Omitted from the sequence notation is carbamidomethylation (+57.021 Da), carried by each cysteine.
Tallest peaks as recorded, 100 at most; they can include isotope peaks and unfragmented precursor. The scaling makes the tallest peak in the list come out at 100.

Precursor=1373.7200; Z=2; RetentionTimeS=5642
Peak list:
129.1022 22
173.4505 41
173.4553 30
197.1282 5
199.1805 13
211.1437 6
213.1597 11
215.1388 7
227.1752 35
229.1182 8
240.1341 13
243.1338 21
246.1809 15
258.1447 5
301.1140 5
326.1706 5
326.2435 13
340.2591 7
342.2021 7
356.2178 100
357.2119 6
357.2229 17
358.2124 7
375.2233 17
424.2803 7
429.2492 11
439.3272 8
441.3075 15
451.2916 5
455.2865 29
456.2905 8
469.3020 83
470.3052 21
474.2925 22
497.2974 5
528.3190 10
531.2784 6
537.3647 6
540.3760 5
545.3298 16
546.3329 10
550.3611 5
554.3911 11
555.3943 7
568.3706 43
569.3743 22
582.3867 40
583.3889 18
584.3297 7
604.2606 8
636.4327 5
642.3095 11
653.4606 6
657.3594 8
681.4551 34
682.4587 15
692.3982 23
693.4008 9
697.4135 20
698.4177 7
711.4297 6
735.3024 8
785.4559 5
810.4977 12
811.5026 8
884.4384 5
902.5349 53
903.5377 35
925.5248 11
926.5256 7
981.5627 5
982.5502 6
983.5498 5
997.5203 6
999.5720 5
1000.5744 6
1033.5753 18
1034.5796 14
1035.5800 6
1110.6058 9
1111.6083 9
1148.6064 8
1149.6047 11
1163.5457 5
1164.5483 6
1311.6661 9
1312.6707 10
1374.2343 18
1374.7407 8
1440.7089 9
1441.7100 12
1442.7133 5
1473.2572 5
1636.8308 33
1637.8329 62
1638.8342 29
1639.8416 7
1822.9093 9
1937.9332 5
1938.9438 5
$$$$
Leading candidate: ILEILVEDGQPVEYDMPIFAVEKV - 99%
Modified residues: none
Elemental formula: C127H200N26O39S
Intensity explained: 76%
Protein: Biotin carboxyl carrier protein of acetyl-CoA carboxylase (accB, A0AA86DZH4)
Organism: Sulfurospirillum multivorans
Peak labels: int. PV 197.1282, a(2) 199.1805, int. PI 211.1437, int. LV 213.1597, int. LE-CO 215.1388, b(2) 227.1752, int. VE 229.1182, int. EK-H2O 240.1341, int. LE 243.1338, y(2) 246.1809, int. EK 258.1447, int. DGQ 301.1140, int. PVE 326.1706, int. ILV 326.2435, int. LVE 342.2021, b(3) 356.2178, y(3)-H2O 357.2119, b(3) iso1 357.2229, int. PIF 358.2124, y(3) 375.2233, int. PIFA 429.2492, a(4) 441.3075, b(4)-H2O 451.2916, int. EILV 455.2865, int. EILV iso1 456.2905, b(4) 469.3020, b(4) iso1 470.3052, y(4) 474.2925, int. PIFAV 528.3190, y(5) 545.3298, y(5) iso1 546.3329, a(5) 554.3911, a(5) iso1 555.3943, b(5) 582.3867, b(5) iso1 583.3889, int. PVEYD 604.2606, a(6) 653.4606, int. PIFAVE 657.3594, b(6) 681.4551, b(6) iso1 682.4587, y(6) 692.3982, y(6) iso1 693.4008, int. PVEYDM 735.3024, b(7) 810.4977, b(7) iso1 811.5026, y(8) 902.5349, y(8) iso1 903.5377, b(8) 925.5248, b(8) iso1 926.5256, b(9) 982.5502, b(9) iso1 983.5498, y(9) 1033.5753, y(9) iso1 1034.5796, y(9) iso2 1035.5800, b(10) 1110.6058, b(10) iso1 1111.6083, y(10) 1148.6064, y(10) iso1 1149.6047, y(11) 1311.6661, y(11) iso1 1312.6707, y(12) 1440.7089, y(12) iso1 1441.7100, y(12) iso2 1442.7133, y(14) 1636.8308, y(14) iso1 1637.8329, y(14) iso2 1638.8342, y(14) iso3 1639.8416

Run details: The study covers Sulfurospirillum multivorans and Sulfurospirillum cavolei NBRC 109482. Sample conditions: material: cells; extract: crude extract, short SDS gel cleanup. The proteins had been digested by trypsin. Instrument: Orbitrap Fusion; fragmentation: HCD.